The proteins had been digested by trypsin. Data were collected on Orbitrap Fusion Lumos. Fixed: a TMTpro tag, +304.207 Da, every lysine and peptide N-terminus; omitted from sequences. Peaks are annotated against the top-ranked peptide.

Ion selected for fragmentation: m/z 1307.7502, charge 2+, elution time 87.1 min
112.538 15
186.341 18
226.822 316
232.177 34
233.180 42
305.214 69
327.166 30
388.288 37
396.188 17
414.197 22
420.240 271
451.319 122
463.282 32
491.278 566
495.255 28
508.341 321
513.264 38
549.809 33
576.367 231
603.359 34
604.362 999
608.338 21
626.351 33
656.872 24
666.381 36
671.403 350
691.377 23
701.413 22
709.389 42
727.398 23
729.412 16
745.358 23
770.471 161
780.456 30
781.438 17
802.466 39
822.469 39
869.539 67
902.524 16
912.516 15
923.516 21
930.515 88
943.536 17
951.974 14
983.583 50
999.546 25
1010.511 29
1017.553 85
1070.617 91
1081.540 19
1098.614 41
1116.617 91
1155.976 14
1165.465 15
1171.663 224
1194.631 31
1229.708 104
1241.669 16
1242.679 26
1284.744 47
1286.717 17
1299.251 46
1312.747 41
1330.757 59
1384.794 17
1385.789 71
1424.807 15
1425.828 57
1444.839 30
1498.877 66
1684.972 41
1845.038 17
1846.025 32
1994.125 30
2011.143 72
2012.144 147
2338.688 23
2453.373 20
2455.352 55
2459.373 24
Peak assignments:
mz,ion
451.319,y1
508.341,y2
671.403,y3
770.471,y4
869.539,y5
983.583,y6
1070.617,y7
1171.663,y8
1284.744,y9
1385.789,y10
1498.877,y11
1684.972,y13
2011.143,y16
420.240,b1
491.278,b2
604.362,b3
701.413,b4
802.466,b5
930.515,b6
1017.553,b7
1116.617,b8
1229.708,b9
1330.757,b10
1845.038,b15
1994.125,y16-NH3
912.516,b6-H2O
999.546,b7-H2O
1098.614,b8-H2O
1312.747,b10-H2O
1425.828,b11-H2O
463.282,a2
576.367,a3
902.524,a6
327.166,internal-PTQ
414.197,internal-PTQS
513.264,internal-PTQSV
626.351,internal-PTQSVL
305.214,whole tag
1846.025,b15 isotope
2012.144,y16 isotope
Peptide matches: {"DAIPTQSVLTITSNVVYGK": "99%"}
Modified residues: only the fixed ones
Molecular formula: C105[13C]14H198N24[15N]4O36
Calculated monoisotopic mass: 2613.4875 Da
Cleavages seen: 18 of 18
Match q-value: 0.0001
Precursor neutral mass: 2613.486 Da
Residues the ladder does not order: none